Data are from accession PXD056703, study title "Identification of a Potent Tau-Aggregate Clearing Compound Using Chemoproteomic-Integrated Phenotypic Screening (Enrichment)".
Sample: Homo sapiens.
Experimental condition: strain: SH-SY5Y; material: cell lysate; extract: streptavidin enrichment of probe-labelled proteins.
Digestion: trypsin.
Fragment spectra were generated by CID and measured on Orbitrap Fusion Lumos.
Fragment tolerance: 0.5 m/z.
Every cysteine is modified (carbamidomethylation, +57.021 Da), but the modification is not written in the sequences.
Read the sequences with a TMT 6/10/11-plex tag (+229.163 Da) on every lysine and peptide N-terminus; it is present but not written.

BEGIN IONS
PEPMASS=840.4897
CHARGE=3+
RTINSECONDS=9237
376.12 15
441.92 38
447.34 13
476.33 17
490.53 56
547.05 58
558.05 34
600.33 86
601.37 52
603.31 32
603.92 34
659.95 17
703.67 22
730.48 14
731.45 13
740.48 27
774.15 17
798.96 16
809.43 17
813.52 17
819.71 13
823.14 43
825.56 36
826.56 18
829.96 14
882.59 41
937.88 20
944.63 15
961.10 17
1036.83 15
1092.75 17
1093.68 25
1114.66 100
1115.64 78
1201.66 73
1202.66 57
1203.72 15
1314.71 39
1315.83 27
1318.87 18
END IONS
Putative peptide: GTVLPQGPLLLSPSSLFSALHR
Estimated confidence: 90%
PTMs: only the fixed ones
Formula: C113[13C]4H192N29[15N]O31
Mass error: -0.1 ppm
Share of listed intensity explained: 63%
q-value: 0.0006
From protein: Phosphatidate phosphatase LPIN1 (LPIN1, Q14693)
Location: 744-765
Observed mass: 2518.447 Da
Residues the ladder does not order: G1-L4, P5-Q6, P8-L9, P13-L16, F17-R22
Peak labels: 730.48 [y6]; 1114.66 [y10]; 558.05 [y10++]; 1201.66 [y11]; 1314.71 [y12]; 819.71 [y15++]; 600.33 [b4]; 825.56 [b6]; 882.59 [b7]; 441.92 [b7++]; 1092.75 [b9]; 1318.87 [b11]; 659.95 [b11++]; 703.67 [b12++]; 829.96 [b15-H2O++]; 547.05 [y15+++ or b9++]; 826.56 [b6 M+1]; 1115.64 [y10 M+1]; 1202.66 [y11 M+1]; 1315.83 [y12 M+1]